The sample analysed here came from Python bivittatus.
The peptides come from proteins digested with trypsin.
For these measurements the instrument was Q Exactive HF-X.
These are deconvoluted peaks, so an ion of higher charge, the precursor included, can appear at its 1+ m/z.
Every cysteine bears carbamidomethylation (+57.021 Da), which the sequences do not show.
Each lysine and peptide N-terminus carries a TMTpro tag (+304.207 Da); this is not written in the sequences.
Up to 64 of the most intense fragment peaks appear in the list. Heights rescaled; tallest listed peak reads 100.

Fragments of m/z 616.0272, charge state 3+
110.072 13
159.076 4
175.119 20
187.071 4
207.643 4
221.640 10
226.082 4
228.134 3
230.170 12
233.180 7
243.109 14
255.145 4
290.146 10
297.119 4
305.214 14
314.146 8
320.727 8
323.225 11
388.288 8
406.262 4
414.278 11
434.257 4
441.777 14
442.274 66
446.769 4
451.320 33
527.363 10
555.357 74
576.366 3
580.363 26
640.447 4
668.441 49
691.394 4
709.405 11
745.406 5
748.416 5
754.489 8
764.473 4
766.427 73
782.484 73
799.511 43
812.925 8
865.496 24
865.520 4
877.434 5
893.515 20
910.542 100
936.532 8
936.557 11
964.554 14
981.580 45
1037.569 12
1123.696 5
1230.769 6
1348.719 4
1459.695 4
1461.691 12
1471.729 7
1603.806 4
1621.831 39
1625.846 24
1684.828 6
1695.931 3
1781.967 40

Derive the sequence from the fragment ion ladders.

The precursor sits at m/z 616.0272 with charge 3+, so the neutral mass is 1845.060 Da.

y series | from C-terminus | start H2O + H+ (19.018):
y1 451.320: +432.302 = K(+304.21)
y2 580.363: +129.043 = E
y3 709.405: +129.042 = E
y4 766.427: +57.022 = G
y5 865.496: +99.069 = V
y6 936.532: +71.036 = A
Mass difference, last y ion to MH+: 909.54 = residues not identified by this step

b ladder as read from the N-terminus, with a proton (1.007) as the base:
b1 442.274: +441.267 = H with the terminal +304.21
b2 555.357: +113.083 = L/I
b3 668.441: +113.084 = L/I
b4 782.484: +114.043 = N
b5 910.542: +128.058 = Q
b6 981.580: +71.038 = A

The peptide that matches is HLLNQAVGEEK, with a calculated mass of 1845.061 Da. These steps cannot tell L from I.

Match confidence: 99%
Ions assigned:
110.072 → immonium H
159.076 → internal GE-CO
187.071 → internal GE
221.640 → b1^2+
228.134 → internal LN
243.109 → internal NQ
305.214 → whole tag
314.146 → internal NQA
414.278 → a1
442.274 → b1
446.769 → b5-H2O^2+
451.320 → y1
527.363 → a2
555.357 → b2
580.363 → y2
640.447 → a3
668.441 → b3
691.394 → y3-H2O
709.405 → y3
748.416 → y4-H2O
754.489 → a4
764.473 → b4-H2O
766.427 → y4
782.484 → b4
865.496 → y5
893.515 → b5-NH3
910.542 → b5
936.532 → y6
964.554 → b6-NH3
981.580 → b6